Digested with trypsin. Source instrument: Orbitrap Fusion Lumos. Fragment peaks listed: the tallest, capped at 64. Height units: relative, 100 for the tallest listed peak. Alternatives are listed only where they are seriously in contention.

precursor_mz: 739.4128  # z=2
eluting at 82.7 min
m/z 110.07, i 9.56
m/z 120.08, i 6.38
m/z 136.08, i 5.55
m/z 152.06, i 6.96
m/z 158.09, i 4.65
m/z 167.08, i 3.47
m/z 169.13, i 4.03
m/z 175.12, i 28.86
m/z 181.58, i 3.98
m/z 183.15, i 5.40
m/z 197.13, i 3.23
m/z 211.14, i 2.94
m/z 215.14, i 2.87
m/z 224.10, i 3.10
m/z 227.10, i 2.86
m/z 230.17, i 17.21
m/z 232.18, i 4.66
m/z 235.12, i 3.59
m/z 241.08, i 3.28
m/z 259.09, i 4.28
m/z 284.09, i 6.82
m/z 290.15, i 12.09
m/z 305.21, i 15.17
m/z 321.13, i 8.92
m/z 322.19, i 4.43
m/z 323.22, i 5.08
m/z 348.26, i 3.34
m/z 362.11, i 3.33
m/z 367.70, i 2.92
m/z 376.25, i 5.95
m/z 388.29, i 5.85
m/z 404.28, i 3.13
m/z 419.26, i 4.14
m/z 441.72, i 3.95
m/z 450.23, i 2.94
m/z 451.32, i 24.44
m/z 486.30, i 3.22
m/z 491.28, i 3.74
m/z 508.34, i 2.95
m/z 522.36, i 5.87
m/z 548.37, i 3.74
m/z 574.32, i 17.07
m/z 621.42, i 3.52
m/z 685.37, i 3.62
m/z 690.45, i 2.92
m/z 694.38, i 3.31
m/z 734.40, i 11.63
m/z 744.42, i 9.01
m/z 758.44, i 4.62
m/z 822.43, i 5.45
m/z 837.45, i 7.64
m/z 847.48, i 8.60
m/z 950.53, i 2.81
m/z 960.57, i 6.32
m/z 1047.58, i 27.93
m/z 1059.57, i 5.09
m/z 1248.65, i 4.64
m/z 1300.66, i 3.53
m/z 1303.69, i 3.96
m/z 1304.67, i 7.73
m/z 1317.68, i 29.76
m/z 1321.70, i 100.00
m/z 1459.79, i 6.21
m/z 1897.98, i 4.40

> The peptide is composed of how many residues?
The peptide is 10 residues long.

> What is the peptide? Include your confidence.
(tmtpro)-NSVELLVEDR
How sure: 99%

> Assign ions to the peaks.
175.12 (y1); 290.15 (y2); 744.42 (y6); 1059.57 (y9); 419.26 (b1); 734.40 (b4); 847.48 (b5); 960.57 (b6); 158.09 (y1-NH3); 305.21 (intact tag)

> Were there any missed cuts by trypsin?
No missed sites.

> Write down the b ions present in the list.
b1, b4, b5 and b6.